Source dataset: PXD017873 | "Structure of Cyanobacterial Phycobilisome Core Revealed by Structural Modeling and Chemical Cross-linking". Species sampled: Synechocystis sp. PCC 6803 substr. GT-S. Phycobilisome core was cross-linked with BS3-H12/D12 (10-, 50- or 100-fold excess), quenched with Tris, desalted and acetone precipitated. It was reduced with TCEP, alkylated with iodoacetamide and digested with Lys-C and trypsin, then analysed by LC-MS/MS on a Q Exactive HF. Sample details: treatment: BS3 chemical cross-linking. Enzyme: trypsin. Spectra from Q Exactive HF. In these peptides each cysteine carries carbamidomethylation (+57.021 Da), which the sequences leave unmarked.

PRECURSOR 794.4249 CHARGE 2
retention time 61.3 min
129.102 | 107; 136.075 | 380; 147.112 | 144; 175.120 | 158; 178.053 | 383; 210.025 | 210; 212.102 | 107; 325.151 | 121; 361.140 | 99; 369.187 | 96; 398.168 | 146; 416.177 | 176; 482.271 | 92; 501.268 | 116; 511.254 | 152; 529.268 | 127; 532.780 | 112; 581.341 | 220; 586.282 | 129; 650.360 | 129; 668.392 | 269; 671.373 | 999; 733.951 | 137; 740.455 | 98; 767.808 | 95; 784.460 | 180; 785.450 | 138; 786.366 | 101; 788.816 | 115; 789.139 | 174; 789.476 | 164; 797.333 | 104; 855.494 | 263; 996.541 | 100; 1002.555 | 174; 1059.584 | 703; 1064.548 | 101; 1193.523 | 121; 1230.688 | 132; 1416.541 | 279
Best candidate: ADATGIGFAIPIDQAK, fairly confident, 90%
PTMs: none | Order not shown by the fragments: A1-G5, P11-A15
What each peak is:
- 147.112: y1
- 671.373: y6
- 784.460: y7
- 855.494: y8
- 1002.555: y9
- 1059.584: y10
- 416.177: b5
- 529.268: b6
- 586.282: b7
- 129.102: y1-H2O
- 398.168: b5-H2O
- 511.254: b6-H2O
- 501.268: a6